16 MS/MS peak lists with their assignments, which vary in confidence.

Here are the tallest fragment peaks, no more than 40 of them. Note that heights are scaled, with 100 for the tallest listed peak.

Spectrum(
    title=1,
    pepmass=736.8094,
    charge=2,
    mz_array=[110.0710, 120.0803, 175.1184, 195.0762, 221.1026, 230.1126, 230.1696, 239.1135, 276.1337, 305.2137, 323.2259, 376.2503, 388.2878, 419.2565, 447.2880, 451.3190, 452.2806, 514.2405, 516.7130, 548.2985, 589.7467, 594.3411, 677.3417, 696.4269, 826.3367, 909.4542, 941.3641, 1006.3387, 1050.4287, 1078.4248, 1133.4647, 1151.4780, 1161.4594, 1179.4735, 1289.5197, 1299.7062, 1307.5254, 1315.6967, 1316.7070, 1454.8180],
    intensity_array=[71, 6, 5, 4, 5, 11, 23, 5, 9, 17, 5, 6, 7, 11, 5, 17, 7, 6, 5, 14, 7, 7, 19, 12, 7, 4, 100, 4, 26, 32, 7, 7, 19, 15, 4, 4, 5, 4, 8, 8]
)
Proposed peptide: [+304.2071]-NEEC[+45.9877]DHTQF
ID confidence: 0.90
Measured neutral mass: 1471.604 Da
What each peak is: b1 419.2565, b2 548.2985, b3 677.3417, b4 826.3367, b5 941.3641, b6 1078.4248, b7 1179.4735, b8 1307.5254, y2-H2O 276.1337, y4-H2O 514.2405, b7-H2O 1161.4594, b8-H2O 1289.5197, a6 1050.4287, a7 1151.4780, HT-H2O internal 221.1026, TQ internal 230.1126, HT internal 239.1135, immonium H 110.0710, immonium F 120.0803, intact tag 305.2137

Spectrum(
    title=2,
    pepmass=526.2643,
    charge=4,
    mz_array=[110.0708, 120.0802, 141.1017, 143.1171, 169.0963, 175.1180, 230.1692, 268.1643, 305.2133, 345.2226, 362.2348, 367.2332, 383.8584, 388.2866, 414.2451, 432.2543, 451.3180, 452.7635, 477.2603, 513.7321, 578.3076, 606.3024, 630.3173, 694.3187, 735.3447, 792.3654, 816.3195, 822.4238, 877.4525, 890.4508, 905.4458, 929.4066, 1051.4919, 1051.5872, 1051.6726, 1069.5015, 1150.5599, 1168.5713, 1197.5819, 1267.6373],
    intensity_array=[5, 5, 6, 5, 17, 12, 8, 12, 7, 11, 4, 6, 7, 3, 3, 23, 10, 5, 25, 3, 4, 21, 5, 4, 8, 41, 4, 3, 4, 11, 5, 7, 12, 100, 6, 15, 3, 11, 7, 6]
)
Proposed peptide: no peptide assigned
Measured neutral mass: 2101.028 Da

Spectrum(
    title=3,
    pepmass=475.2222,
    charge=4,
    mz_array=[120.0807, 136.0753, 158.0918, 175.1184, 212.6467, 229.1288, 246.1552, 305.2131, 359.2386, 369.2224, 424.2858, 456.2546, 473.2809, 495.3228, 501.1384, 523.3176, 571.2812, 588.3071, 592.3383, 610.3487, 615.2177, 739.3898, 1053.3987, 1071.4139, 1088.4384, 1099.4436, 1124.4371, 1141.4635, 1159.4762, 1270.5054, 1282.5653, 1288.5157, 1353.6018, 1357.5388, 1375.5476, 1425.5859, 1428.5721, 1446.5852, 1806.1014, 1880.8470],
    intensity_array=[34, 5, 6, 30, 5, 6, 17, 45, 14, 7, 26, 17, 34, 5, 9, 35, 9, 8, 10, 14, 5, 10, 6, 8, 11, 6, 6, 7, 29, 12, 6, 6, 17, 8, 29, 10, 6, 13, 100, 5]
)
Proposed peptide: (tmtpro)-FASEANGYQDNIAR plus a calcium ion in place of two protons (+37.947 Da), site not determined
ID confidence: 0.90
Measured neutral mass: 1896.860 Da
What each peak is: y1 175.1184, y2 246.1552, y3 359.2386, y4 473.2809, y9 1088.4384, y10 1159.4762, y11 1288.5157, y12 1375.5476, y13 1446.5852, b2 523.3176, b3 610.3487, b4 739.3898, b10 1425.5859, y1-NH3 158.0918, y2-NH3 229.1288, y4-NH3 456.2546, y9-NH3 1071.4139, y10-H2O 1141.4635, y11-H2O 1270.5054, y12-H2O 1357.5388, y13-H2O 1428.5721, b3-H2O 592.3383, a1 424.2858, a2 495.3228, immonium F 120.0807, immonium Y 136.0753, intact tag 305.2131

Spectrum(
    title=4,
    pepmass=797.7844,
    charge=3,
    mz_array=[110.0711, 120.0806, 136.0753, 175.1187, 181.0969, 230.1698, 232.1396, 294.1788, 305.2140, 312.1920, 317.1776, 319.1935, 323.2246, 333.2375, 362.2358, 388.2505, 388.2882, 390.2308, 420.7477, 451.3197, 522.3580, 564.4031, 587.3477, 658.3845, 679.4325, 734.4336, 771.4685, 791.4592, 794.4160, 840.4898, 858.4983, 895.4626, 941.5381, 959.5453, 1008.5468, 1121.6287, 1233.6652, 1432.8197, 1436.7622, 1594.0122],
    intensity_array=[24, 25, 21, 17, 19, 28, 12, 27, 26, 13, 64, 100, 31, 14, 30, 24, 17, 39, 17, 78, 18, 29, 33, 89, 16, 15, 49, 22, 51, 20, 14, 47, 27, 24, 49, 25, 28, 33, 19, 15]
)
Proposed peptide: (tmtpro)-GPQALSTPTLLLTGTQLYGR
ID confidence: 0.90
Measured neutral mass: 2390.331 Da | Residues whose order the peaks leave open: P2-Q3, P8-L10, G14-Y18
What each peak is: y1 175.1187, y2 232.1396, y7 794.4160, y8 895.4626, y9 1008.5468, y10 1121.6287, y13 1432.8197, b1 362.2358, b3 587.3477, b4 658.3845, b5 771.4685, b6 858.4983, b7 959.5453, b6-H2O 840.4898, b7-H2O 941.5381, PTL-H2O internal 294.1788, PTL internal 312.1920, immonium Y 136.0753, intact tag 305.2140

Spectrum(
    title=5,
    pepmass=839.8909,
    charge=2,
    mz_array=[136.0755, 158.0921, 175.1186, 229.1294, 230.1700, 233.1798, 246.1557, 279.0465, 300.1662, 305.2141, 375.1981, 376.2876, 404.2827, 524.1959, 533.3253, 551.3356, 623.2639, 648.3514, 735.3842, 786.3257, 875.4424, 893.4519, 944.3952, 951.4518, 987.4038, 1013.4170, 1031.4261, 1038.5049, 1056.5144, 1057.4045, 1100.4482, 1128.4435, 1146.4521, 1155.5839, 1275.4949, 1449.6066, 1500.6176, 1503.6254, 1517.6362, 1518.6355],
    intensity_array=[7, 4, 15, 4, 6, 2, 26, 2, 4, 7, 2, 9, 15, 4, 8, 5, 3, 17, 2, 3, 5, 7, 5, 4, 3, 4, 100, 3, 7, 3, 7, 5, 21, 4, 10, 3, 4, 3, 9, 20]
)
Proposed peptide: [+304.2071]-VEN[+0.9840]SGTYVC[+45.9877]EAR
ID confidence: 0.90
Measured neutral mass: 1677.767 Da
What each peak is: y1 175.1186, y2 246.1557, y3 375.1981, y4 524.1959, y5 623.2639, y6 786.3257, y8 944.3952, y9 1031.4261, y10 1146.4521, y11 1275.4949, b1 404.2827, b2 533.3253, b3 648.3514, b4 735.3842, b6 893.4519, b7 1056.5144, b8 1155.5839, y1-NH3 158.0921, y2-NH3 229.1294, y9-H2O 1013.4170, y10-H2O 1128.4435, b6-H2O 875.4424, b7-H2O 1038.5049, a1 376.2876, C[+45.9877]E internal 279.0465, immonium Y 136.0755, intact tag 305.2141

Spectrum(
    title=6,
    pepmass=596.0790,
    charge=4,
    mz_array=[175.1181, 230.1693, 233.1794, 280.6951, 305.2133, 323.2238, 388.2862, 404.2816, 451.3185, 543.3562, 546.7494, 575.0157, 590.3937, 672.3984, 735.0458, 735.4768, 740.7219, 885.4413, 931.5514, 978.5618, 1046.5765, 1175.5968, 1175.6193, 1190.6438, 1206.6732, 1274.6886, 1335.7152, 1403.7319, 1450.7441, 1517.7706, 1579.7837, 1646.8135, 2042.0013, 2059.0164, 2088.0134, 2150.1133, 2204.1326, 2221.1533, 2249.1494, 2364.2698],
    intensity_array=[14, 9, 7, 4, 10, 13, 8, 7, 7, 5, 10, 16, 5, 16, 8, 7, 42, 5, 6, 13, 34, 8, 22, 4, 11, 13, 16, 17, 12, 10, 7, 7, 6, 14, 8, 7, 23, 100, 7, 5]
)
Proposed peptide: (tmtpro)-VRELEN(deam)EVENEQK(tmtpro)R
ID confidence: 0.99
Measured neutral mass: 2380.287 Da | Residues whose order the peaks leave open: E3-L4, Q12-K13
What each peak is: y1 175.1181, y3 735.4768, y5 978.5618, y7 1206.6732, y8 1335.7152, y9 1450.7441, y10 1579.7837, b1 404.2816, b2 2+ 280.6951, b5 931.5514, b6 1046.5765, b7 1175.6193, b8 1274.6886, b9 1403.7319, b10 1517.7706, b11 1646.8135, y2-NH3 590.3937, b2-NH3 543.3562, b3-NH3 672.3984, intact tag 305.2133

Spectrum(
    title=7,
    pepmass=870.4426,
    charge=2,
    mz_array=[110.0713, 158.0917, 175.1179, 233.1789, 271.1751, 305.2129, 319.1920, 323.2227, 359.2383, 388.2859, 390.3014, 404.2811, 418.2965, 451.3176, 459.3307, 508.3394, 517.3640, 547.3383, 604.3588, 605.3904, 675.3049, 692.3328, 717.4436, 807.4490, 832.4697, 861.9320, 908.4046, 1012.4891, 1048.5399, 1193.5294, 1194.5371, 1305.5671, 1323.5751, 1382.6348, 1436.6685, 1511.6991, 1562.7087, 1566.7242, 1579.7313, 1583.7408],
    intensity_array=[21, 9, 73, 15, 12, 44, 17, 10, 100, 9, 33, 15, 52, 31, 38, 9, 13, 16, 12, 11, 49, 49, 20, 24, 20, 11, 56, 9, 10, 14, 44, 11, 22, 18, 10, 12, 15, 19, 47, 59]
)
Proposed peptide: (tmtpro)-LEGLDTDW(diox)DALR
ID confidence: 0.90
Measured neutral mass: 1738.871 Da | Residues whose order the peaks leave open: T6-D7, W8-D9, A10-L11
What each peak is: y1 175.1179, y3 359.2383, y5 692.3328, y7 908.4046, y10 1193.5294, b1 418.2965, b2 547.3383, b3 604.3588, b4 717.4436, b5 832.4697, b7 1048.5399, y1-NH3 158.0917, y2-NH3 271.1751, y5-NH3 675.3049, a1 390.3014, parent-NH3 2+ 861.9320, intact tag 305.2129

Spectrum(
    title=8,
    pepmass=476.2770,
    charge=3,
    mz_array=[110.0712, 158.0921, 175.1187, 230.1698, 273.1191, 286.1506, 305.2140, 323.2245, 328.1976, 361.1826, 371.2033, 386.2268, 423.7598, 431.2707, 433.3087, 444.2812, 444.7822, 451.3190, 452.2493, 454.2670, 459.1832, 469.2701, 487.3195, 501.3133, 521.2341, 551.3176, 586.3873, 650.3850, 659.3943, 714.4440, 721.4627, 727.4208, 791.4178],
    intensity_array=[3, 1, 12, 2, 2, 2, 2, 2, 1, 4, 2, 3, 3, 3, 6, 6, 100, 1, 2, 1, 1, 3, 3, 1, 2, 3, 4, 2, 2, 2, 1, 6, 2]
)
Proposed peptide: (tmtpro)-M(ox)VVTRSGLSR selected as M+1
ID confidence: 0.60
Measured neutral mass: 1425.809 Da (M+1 peak)
What each peak is: y1 175.1187, b1 452.2493, b2 551.3176, b3 650.3850, b5 2+ 454.2670, y1-NH3 158.0921, b2-CH4SO 487.3195, b3-CH4SO 586.3873, intact tag 305.2140

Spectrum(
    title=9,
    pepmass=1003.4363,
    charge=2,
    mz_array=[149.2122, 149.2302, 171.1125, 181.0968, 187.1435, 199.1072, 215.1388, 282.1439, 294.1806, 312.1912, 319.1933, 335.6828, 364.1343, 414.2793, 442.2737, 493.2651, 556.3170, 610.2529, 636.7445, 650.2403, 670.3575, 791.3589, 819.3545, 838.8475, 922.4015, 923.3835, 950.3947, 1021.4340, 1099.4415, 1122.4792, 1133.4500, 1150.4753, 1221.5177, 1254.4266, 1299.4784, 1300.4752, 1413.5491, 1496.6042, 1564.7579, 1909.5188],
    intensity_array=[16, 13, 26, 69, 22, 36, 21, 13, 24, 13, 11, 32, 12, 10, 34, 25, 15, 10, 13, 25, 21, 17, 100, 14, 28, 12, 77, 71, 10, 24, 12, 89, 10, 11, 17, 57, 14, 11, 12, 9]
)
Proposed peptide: [+304.2071]-HNNC[+45.9877]MAEC[+45.9877]LTPTIY
ID confidence: 0.90
Measured neutral mass: 2004.858 Da
What each peak is: y4 493.2651, b1 442.2737, b2 556.3170, b3 670.3575, b4 819.3545, b5 950.3947, b6 1021.4340, b7 1150.4753, b8 1299.4784, b8 2+ 650.2403, b7-NH3 1133.4500, a1 414.2793, a4 791.3589, a5 922.4015, a7 1122.4792, TP-CO internal 171.1125, TP-H2O internal 181.0968, LT-CO internal 187.1435, TP internal 199.1072, LT internal 215.1388, LTP-H2O internal 294.1806, LTP internal 312.1912, C[+45.9877]LT internal 364.1343

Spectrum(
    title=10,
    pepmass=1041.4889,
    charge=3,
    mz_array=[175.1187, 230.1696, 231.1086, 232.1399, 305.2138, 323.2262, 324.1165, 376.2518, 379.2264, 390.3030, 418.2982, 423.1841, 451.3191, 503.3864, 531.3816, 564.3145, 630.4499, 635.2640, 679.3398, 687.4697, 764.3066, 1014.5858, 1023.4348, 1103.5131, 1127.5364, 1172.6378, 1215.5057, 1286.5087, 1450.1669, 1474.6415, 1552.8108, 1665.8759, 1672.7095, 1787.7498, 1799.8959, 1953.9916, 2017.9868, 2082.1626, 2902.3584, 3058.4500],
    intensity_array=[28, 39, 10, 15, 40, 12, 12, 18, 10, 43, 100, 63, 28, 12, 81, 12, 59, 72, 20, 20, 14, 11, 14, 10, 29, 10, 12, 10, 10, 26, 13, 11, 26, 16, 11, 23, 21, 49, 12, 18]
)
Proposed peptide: [+304.2071]-IIVGPDDSAVDM[+15.9949]DEC[+45.9877]K[+304.2071]EPDVC[+45.9877]R
ID confidence: 0.90
Measured neutral mass: 3121.445 Da
What each peak is: y1 175.1187, y2 324.1165, y3 423.1841, y5 635.2640, y6 764.3066, y9 1474.6415, b1 418.2982, b2 531.3816, b3 630.4499, b4 687.4697, b7 1014.5858, b9 1172.6378, y11-CH4SO 1672.7095, a1 390.3030, a2 503.3864, intact tag 305.2138

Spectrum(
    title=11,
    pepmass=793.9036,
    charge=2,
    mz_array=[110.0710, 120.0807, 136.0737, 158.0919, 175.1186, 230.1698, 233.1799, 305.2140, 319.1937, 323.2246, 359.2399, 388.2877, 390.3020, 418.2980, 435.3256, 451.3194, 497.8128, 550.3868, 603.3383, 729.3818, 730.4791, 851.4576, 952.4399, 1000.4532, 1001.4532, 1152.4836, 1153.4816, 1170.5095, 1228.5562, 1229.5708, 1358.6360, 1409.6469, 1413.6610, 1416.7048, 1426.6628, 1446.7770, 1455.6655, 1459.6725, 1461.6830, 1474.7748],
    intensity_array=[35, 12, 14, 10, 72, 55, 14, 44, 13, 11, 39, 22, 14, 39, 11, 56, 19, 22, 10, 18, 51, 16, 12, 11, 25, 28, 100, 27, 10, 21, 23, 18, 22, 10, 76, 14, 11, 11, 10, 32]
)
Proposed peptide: [+304.2071]-IW[+31.9898]SQC[+45.9877]VELAR
ID confidence: 0.40
Measured neutral mass: 1585.793 Da
What each peak is: y1 175.1186, y3 359.2399, b1 418.2980, b4 851.4576, b5 1000.4532, b7 1228.5562, y1-NH3 158.0919, y9-NH3 1152.4836, a1 390.3020, intact tag 305.2140

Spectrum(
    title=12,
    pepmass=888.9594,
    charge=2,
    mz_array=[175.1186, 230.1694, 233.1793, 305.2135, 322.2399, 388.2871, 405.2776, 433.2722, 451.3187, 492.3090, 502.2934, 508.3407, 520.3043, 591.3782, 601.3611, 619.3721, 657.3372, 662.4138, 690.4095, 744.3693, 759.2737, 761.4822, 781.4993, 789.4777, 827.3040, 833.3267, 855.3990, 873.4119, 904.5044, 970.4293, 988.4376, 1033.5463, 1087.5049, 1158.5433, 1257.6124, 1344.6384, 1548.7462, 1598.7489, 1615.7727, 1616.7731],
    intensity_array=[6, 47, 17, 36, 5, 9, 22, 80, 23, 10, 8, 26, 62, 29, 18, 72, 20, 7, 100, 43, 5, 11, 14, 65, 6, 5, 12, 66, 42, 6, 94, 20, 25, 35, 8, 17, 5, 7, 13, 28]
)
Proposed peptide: [+304.2071]-QSVAVN[+0.9840]ESC[+45.9877]GK[+304.2071]
ID confidence: 0.90
Measured neutral mass: 1775.904 Da
What each peak is: y1 451.3187, y2 508.3407, y3 657.3372, y4 744.3693, y5 873.4119, y6 988.4376, y7 1087.5049, y8 1158.5433, y9 1257.6124, y10 1344.6384, b1 433.2722, b2 520.3043, b3 619.3721, b4 690.4095, b5 789.4777, b6 904.5044, b7 1033.5463, y5-H2O 855.3990, y6-H2O 970.4293, b2-H2O 502.2934, b3-H2O 601.3611, a1 405.2776, a2 492.3090, a3 591.3782, a4 662.4138, a5 761.4822, intact tag 305.2135

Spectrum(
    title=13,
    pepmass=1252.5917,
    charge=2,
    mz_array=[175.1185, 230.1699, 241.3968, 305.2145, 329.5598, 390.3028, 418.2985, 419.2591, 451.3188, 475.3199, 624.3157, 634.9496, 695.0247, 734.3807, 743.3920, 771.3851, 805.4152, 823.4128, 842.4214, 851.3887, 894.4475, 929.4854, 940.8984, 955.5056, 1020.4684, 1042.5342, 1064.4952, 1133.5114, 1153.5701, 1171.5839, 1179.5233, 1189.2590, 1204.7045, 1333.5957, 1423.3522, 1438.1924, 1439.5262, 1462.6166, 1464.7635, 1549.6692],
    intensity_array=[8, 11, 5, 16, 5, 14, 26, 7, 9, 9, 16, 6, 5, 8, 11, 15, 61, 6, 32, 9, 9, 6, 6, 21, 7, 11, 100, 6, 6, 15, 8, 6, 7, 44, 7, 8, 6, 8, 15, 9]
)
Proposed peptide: [+304.2071]-IGC[+45.9877]FALSEPGN[+0.9840]GSDAGAASTTAR
ID confidence: 0.90
Measured neutral mass: 2503.169 Da
What each peak is: y1 175.1185, y8 734.3807, y9 805.4152, y12 1064.4952, y13 1179.5233, y15 1333.5957, y17 1549.6692, b1 418.2985, b2 475.3199, b3 624.3157, b4 771.3851, b5 842.4214, b6 955.5056, b7 1042.5342, b8 1171.5839, b8-H2O 1153.5701, a1 390.3028, a4 743.3920, intact tag 305.2145

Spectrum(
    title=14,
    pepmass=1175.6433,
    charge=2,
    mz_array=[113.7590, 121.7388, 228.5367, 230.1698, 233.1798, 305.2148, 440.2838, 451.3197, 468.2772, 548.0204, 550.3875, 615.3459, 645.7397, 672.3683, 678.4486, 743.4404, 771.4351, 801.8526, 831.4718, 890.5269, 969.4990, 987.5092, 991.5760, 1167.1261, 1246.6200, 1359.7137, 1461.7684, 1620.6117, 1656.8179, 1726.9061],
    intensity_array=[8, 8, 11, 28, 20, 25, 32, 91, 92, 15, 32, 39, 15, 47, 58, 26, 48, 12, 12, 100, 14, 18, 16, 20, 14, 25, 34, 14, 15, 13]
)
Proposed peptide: (tmtpro)-YFGVSETTGLTPDQVK(tmtpro)
ID confidence: 0.99
Measured neutral mass: 2349.272 Da | Residues whose order the peaks leave open: S5-E6, T7-G9, P12-D13
What each peak is: y1 451.3197, y2 550.3875, y3 678.4486, y5 890.5269, y6 991.5760, b1 468.2772, b2 615.3459, b3 672.3683, b4 771.4351, b6 987.5092, b9 1246.6200, b10 1359.7137, b6-H2O 969.4990, a1 440.2838, a4 743.4404, parent-NH3 2+ 1167.1261, intact tag 305.2148

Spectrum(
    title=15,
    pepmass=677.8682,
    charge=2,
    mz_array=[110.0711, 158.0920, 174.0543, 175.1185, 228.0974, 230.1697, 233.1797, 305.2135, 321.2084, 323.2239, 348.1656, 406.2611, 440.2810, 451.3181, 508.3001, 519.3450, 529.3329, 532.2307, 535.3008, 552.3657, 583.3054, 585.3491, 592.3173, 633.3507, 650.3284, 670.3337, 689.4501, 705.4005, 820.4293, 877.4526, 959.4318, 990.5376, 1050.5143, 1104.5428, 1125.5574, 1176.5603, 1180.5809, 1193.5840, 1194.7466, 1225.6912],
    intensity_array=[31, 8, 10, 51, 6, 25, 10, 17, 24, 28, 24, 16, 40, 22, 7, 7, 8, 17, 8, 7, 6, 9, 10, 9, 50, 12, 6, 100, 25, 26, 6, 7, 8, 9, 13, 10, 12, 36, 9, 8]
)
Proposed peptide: (tmtpro)-TEDIGGLW(kyn)R
ID confidence: 0.90
Measured neutral mass: 1353.722 Da | Residues whose order the peaks leave open: none
What each peak is: y1 175.1185, y5 592.3173, y6 705.4005, b1 406.2611, b2 535.3008, b3 650.3284, b5 820.4293, b6 877.4526, b7 990.5376, y1-NH3 158.0920, y2-NH3 348.1656, intact tag 305.2135

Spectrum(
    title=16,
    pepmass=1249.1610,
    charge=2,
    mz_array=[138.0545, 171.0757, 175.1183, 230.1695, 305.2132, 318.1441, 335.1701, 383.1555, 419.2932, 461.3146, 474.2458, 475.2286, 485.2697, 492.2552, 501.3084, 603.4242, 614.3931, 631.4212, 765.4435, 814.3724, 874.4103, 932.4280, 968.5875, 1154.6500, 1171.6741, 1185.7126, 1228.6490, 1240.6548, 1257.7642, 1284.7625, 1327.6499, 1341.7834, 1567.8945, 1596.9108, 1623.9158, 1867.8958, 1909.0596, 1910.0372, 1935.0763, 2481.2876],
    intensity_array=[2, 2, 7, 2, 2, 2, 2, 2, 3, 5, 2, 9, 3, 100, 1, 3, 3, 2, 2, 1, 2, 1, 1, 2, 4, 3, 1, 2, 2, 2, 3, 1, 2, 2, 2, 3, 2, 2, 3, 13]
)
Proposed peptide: (tmtpro)-RGLP(ox)GALGEIGPQGPP(ox)GDP(ox)GFR
ID confidence: 0.35
Measured neutral mass: 2496.307 Da
What each peak is: y1 175.1183, y4 492.2552, y8 874.4103, b1 461.3146, b3 631.4212, b9 1171.6741, b10 1284.7625, b11 1341.7834, b14 1623.9158, y4-H2O 474.2458, y4-NH3 475.2286, b2-NH3 501.3084, b3-NH3 614.3931, b7-NH3 968.5875, b9-NH3 1154.6500, a3 603.4242, parent-NH3 2+ 1240.6548, P(ox)G internal 171.0757, P(ox)GF internal 318.1441, PP(ox)GD internal 383.1555, intact tag 305.2132

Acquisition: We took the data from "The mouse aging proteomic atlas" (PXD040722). The sample was prepared from Mus musculus. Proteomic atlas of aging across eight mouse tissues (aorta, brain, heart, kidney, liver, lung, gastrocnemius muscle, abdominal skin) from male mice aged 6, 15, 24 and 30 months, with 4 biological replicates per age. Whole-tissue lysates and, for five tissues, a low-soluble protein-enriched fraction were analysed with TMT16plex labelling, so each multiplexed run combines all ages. Proteins were subjected to digestion with trypsin. The mass spectrometer used for acquisition was Orbitrap Fusion Lumos.